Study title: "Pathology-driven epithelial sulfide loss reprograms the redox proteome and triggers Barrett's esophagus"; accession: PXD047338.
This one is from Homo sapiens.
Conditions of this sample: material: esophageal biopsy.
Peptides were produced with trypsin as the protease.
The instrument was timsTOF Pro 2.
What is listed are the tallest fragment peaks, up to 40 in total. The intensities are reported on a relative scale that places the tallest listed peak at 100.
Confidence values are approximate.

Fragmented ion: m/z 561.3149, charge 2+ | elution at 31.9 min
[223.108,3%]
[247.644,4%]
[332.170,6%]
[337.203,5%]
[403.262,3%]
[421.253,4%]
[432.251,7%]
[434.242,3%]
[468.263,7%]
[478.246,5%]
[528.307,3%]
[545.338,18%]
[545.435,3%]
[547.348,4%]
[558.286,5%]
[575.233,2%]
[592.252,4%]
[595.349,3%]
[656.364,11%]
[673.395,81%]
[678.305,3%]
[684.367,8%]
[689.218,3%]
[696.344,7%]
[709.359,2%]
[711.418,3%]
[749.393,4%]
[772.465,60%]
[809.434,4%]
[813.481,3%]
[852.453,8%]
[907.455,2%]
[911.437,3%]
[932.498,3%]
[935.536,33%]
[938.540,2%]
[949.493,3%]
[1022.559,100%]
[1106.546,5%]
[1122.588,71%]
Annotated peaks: 1022.559 y8, 673.395 y5, 772.465 y6, 935.536 y7, 545.338 y4, 656.364 y5-NH3, 432.251 y3, 468.263 y7^2, 337.203 y5^2, 528.307 y4-NH3
Candidates: {"VSYVQLKER": "very high, 99%"}
PTMs: none
Chemical formula: C50H84N14O15
Error: -7.8 ppm
Explained intensity: 64%
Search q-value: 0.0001
Neutral mass: 1120.615 Da
Order taken from the database: K7-R9